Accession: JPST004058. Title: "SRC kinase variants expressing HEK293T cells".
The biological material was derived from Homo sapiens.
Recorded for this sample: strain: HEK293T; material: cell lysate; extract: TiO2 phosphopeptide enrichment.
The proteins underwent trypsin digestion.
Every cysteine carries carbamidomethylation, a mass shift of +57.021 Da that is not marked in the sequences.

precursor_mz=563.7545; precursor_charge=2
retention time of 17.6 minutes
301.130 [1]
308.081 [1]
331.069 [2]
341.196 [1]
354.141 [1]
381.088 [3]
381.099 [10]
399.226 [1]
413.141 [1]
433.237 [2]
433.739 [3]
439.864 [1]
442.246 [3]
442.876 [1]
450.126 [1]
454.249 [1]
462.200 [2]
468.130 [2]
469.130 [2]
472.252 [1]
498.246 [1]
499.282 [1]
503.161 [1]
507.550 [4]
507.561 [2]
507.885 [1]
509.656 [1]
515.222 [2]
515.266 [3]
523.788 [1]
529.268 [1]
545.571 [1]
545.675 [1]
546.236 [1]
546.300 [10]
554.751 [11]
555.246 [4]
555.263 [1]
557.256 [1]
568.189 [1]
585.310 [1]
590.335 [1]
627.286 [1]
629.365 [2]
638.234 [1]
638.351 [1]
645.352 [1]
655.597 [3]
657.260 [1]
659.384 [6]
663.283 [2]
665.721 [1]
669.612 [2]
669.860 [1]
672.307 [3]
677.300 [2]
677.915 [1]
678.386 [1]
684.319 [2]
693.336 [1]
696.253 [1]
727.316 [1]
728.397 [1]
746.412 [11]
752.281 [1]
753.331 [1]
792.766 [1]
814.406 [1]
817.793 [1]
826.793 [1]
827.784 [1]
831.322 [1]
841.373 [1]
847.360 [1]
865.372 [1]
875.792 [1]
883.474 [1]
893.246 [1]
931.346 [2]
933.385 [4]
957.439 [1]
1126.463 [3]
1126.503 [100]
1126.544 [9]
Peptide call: Y(ph)HSLGNISR
Estimated probability: 99%
Next best: n/a
Modifications: phosphorylation on Y1; Chemical formula: C45H72N15O17P; Calculated mass: 1125.4968 Da; Share of listed intensity explained: 61%; Backbone bonds with an ion: 7 of 8; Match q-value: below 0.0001; Source protein: Dystrophia myotonica WD repeat-containing protein (DMWD, Q09019); Protein's organism: Homo sapiens; Neutral mass: 1125.494 Da; Residues whose order the peaks leave open: S8-R9
Labelled peaks: b2 = 381.099, y8-H2O++ = 433.237, y8++ = 442.246, b3-H2O = 450.126, b3 = 468.130, y4-NH3 = 472.252, y5-NH3 = 529.268, y5 = 546.300, precursor-H2O++ = 554.751, precursor-NH3++ = 555.246, b5 = 638.234, y6 = 659.384, y7-H2O = 728.397, y7 = 746.412, b6 = 752.281, b7-H2O = 847.360, b7 = 865.372, y8 = 883.474, precursor = 1126.503